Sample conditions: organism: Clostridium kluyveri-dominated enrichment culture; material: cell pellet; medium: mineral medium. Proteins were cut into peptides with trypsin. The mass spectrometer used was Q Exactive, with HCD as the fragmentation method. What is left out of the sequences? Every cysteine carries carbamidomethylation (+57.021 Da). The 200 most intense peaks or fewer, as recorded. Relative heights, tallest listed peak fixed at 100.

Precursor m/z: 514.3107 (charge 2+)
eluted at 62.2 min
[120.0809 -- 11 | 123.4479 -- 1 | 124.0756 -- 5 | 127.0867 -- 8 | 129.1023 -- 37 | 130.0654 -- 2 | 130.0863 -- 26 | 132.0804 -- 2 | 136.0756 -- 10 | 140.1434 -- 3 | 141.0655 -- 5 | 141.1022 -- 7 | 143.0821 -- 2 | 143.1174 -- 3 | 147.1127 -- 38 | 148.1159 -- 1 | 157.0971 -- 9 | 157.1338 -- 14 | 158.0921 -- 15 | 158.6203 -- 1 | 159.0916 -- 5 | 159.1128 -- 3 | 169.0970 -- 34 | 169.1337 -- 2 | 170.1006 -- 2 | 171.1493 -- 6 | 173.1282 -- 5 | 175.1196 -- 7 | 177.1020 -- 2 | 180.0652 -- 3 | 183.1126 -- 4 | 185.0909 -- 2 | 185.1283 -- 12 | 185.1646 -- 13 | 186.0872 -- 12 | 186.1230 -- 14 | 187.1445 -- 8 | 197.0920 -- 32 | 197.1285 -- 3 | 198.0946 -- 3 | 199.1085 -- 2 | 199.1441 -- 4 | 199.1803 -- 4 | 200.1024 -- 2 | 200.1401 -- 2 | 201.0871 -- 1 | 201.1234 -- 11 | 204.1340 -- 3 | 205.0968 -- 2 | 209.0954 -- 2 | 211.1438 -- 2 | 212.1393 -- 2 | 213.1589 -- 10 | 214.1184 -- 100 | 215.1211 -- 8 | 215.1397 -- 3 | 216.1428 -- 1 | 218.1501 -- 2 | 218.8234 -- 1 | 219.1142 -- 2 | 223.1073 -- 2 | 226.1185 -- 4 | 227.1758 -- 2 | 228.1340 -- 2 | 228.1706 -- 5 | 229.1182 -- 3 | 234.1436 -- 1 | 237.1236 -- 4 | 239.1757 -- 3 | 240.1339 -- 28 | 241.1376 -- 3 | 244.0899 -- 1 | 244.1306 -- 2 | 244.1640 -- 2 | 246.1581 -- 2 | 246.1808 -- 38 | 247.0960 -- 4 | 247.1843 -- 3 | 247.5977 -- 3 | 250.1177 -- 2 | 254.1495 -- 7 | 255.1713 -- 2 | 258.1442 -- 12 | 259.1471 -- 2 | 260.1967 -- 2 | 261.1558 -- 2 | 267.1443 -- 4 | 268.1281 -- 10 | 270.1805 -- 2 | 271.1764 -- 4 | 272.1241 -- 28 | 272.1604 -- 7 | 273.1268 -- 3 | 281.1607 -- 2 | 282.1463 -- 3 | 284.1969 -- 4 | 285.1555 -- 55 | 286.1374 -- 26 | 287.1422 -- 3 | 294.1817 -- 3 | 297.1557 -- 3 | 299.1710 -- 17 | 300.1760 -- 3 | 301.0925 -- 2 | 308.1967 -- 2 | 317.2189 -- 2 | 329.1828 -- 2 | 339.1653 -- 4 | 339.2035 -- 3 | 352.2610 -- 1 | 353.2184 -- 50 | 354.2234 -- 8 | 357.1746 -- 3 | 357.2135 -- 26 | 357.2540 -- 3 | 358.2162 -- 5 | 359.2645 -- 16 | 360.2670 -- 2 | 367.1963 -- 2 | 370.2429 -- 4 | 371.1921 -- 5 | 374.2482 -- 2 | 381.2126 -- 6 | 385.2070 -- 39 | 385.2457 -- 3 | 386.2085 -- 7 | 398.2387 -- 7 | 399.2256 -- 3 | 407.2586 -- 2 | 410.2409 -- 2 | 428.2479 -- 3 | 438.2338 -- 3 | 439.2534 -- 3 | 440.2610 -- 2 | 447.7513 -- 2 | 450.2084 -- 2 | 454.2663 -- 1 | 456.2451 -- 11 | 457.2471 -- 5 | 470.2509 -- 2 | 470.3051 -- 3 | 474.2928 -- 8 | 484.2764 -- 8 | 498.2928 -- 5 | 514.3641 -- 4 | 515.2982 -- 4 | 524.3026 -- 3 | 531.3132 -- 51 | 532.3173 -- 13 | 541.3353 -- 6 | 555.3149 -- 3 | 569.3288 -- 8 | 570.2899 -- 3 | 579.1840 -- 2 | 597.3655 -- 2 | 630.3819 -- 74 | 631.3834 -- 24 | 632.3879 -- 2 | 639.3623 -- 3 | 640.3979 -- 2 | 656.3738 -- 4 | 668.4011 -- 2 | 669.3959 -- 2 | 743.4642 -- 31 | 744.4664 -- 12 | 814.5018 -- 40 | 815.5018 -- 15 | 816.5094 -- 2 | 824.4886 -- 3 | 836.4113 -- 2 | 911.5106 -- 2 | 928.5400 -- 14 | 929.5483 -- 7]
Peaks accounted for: 129.1023 [y1-H2O]; 130.0863 [y1-NH3]; 147.1127 [y1]; 148.1159 [y1+i]; 157.0971 [internal VG]; 157.1338 [internal AL-CO]; 158.0921 [internal NA-CO]; 185.1283 [internal AL]; 185.1646 [internal LV-CO]; 186.0872 [internal NA]; 186.1230 [a2]; 197.0920 [b2-NH3]; 198.0946 [b2-NH3+i]; 201.1234 [internal DI-CO]; 213.1589 [internal LV]; 214.1184 [b2]; 215.1211 [b2+i]; 228.1706 [y2-H2O]; 229.1182 [internal DI]; 246.1808 [y2]; 247.1843 [y2+i]; 267.1443 [b3-H2O]; 268.1281 [b3-NH3]; 270.1805 [internal LVG]; 272.1241 [internal VGD]; 273.1268 [internal VGD+i]; 284.1969 [internal ALV]; 285.1555 [b3]; 286.1374 [internal GDI]; 287.1422 [internal GDI+i]; 299.1710 [internal NAL]; 300.1760 [internal NAL+i]; 359.2645 [y3]; 360.2670 [y3+i]; 370.2429 [a4]; 381.2126 [b4-NH3]; 385.2070 [internal LVGD]; 386.2085 [internal LVGD+i]; 398.2387 [b4]; 474.2928 [y4]; 531.3132 [y5]; 532.3173 [y5+i]; 630.3819 [y6]; 631.3834 [y6+i]; 632.3879 [y6+2i]; 743.4642 [y7]; 744.4664 [y7+i]; 814.5018 [y8]; 815.5018 [y8+i]; 816.5094 [y8+2i]; 911.5106 [y9-NH3]; 928.5400 [y9]; 929.5483 [y9+i]
Top candidate: VNALVGDIVK (0.99)
Molecular formula: C46H82N12O14
Precursor mass error: -0.5 ppm
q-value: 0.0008
Measured neutral mass: 1026.607 Da
Order taken from the database: none